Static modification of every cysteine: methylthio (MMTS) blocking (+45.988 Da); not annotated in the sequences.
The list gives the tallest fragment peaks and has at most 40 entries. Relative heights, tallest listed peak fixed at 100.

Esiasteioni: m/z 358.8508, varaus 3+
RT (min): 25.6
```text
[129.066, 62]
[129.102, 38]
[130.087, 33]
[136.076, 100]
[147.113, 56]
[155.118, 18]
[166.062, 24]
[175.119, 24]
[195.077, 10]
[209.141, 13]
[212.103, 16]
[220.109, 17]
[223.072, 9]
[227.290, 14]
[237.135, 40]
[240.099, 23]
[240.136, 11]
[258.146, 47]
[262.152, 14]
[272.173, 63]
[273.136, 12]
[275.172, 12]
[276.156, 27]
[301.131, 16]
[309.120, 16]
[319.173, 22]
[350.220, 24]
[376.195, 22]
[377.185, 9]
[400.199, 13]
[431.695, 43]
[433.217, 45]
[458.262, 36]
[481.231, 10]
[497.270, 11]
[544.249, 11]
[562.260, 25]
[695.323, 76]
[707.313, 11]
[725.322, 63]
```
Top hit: LVHYEGGGSR (prob. 0.99)
Elemental formula: C46H71N15O15
Theoretical neutral mass: 1073.5254 Da
Matched intensity: 38%
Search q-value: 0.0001
Observed mass: 1073.531 Da
Residues whose order the peaks leave open: none
Ion assignments: 136.08 Y immonium, 725.32 y(7), 433.22 y(5), 431.70 y(8)^2, 562.26 y(6), 175.12 y(1), 350.22 b(3), 319.17 y(3), 376.20 y(4), 262.15 y(2), 400.20 internal-VHY, 544.25 y(6)-H2O, 707.31 y(7)-H2O, 481.23 y(9)^2

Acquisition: Sample from Arabidopsis thaliana. Recorded for this sample: strain: Col-0; material: seedlings, 7-day-old; extract: streptavidin pull-down of biotinylated proteins, on-bead trypsin digest. Proteins were digested with trypsin. MS2 spectra: HCD, acquired on Orbitrap Exploris 480.